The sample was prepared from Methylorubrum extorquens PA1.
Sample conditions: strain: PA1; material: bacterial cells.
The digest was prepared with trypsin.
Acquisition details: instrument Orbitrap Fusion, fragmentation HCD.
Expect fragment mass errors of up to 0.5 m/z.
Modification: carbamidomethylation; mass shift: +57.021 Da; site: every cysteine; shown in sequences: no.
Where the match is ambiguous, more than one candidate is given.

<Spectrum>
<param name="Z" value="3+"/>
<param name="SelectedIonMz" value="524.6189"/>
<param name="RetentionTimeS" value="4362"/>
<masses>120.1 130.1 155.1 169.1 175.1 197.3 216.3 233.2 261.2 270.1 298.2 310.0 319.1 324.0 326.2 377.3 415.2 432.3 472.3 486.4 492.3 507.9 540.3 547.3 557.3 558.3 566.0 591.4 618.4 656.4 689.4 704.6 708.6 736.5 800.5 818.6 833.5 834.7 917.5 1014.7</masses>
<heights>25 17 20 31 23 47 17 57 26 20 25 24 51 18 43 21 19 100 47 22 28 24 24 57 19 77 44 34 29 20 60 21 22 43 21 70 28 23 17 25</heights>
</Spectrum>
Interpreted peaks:
mz,ion
175.1,y1 +R
319.1,y3 +GS
432.3,y4 +L
547.3,y5 +D
618.4,y6 +A
310.0,y6++
689.4,y7 +A
818.6,y8 +E
917.5,y9 +V
1014.7,y10 +P
507.9,y10++
557.3,y11++ +V
261.2,b2 +IF
558.3,b5 +TPV
415.2,y4-NH3
540.3,b5-H2O
233.2,a2
120.1,immonium F
Possible sequences:
1) IFTPVPVEAADLGSR | 99%
PTMs: none
Explained intensity: 54%
Cleavages seen: 11 of 14
Protein match: SMI1/KNR4 family protein (KEC54_18285, A0A1P8QS11)
Neutral mass: 1570.835 Da
Order taken from the database: I1-F2, T3-P4, G13-S14